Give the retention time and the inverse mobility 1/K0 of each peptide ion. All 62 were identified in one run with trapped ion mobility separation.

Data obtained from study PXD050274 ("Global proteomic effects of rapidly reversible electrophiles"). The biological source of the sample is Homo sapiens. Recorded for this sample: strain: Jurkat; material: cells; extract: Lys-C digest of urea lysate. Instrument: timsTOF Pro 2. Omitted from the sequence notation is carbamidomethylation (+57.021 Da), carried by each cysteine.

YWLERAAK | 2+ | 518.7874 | 23.6 min | 0.884
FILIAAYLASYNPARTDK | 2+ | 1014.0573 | 45.8 min | 1.268
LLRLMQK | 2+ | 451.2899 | 23.6 min | 0.833
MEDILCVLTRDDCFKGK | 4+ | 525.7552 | 38.8 min | 0.780
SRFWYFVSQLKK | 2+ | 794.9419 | 34.6 min | 1.067
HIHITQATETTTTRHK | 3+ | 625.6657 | 13.9 min | 0.841
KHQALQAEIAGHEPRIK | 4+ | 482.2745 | 20.9 min | 0.778
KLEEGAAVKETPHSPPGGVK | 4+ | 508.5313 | 18.0 min | 0.882
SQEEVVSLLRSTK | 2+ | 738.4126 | 29.6 min | 1.062
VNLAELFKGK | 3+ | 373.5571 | 35.0 min | 0.727
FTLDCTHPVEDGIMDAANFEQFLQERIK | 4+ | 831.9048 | 48.9 min | 1.029
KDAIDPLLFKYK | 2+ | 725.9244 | 31.4 min | 1.058
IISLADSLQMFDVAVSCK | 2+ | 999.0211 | 51.6 min | 1.171
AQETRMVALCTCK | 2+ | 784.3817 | 22.2 min | 1.031
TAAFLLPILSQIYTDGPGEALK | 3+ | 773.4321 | 56.1 min | 1.001
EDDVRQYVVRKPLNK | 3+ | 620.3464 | 21.7 min | 0.871
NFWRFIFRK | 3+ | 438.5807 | 36.4 min | 0.724
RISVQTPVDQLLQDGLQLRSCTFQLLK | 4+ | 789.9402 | 50.0 min | 0.986
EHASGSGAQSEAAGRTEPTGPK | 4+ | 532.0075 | 13.9 min | 0.754
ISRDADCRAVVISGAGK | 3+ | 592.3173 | 19.7 min | 0.874
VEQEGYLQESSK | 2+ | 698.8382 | 20.8 min | 0.967
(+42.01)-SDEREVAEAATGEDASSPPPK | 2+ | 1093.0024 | 25.4 min | 1.192
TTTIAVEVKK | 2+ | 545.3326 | 20.0 min | 0.893
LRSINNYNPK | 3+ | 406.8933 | 18.5 min | 0.750
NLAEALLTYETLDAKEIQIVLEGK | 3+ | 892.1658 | 55.8 min | 1.109
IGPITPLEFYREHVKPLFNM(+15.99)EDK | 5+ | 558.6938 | 42.1 min | 0.833
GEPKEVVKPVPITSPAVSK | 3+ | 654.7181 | 24.4 min | 0.878
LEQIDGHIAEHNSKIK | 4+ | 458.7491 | 19.5 min | 0.771
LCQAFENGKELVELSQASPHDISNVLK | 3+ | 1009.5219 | 38.8 min | 1.187
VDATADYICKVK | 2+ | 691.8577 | 24.4 min | 1.035
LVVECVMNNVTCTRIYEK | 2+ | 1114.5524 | 35.0 min | 1.252
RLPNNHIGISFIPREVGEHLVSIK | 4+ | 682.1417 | 35.0 min | 0.941
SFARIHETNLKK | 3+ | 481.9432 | 16.6 min | 0.772
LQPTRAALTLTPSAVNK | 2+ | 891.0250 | 28.3 min | 1.137
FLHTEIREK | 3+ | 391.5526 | 18.2 min | 0.712
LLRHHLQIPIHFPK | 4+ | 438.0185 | 27.9 min | 0.781
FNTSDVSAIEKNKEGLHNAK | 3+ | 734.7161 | 23.1 min | 0.988
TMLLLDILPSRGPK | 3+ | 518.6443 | 42.2 min | 0.844
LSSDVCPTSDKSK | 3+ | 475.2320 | 15.7 min | 0.759
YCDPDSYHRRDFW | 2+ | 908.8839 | 26.8 min | 1.069
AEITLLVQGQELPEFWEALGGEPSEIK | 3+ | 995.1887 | 53.4 min | 1.177
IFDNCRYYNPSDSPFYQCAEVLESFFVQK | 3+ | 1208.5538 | 53.5 min | 1.108
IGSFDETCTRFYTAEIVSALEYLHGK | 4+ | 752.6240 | 50.0 min | 0.981
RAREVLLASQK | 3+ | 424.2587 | 16.3 min | 0.767
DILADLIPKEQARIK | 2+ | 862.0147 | 36.9 min | 1.132
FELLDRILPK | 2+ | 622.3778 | 39.5 min | 0.961
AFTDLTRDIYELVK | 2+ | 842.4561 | 46.6 min | 1.127
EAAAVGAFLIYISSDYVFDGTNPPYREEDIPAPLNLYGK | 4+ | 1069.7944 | 56.0 min | 1.129
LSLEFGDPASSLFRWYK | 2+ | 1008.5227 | 46.6 min | 1.189
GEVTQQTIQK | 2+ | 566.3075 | 16.8 min | 0.861
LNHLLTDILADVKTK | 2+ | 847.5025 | 38.9 min | 1.144
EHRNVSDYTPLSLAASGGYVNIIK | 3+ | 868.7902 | 38.8 min | 1.093
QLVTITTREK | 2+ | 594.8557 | 21.5 min | 0.939
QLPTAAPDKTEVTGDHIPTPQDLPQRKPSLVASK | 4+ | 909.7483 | 28.5 min | 1.043
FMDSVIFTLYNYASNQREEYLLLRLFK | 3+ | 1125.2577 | 55.8 min | 1.193
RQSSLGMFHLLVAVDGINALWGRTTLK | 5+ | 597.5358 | 47.3 min | 0.859
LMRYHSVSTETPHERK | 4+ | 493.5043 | 15.5 min | 0.804
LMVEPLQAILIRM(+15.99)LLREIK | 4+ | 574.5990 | 50.9 min | 0.851
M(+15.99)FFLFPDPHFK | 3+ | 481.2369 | 42.4 min | 0.767
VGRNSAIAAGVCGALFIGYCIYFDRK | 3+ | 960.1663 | 46.0 min | 1.159
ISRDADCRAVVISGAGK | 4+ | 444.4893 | 19.7 min | 0.796
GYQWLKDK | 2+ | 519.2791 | 24.1 min | 0.859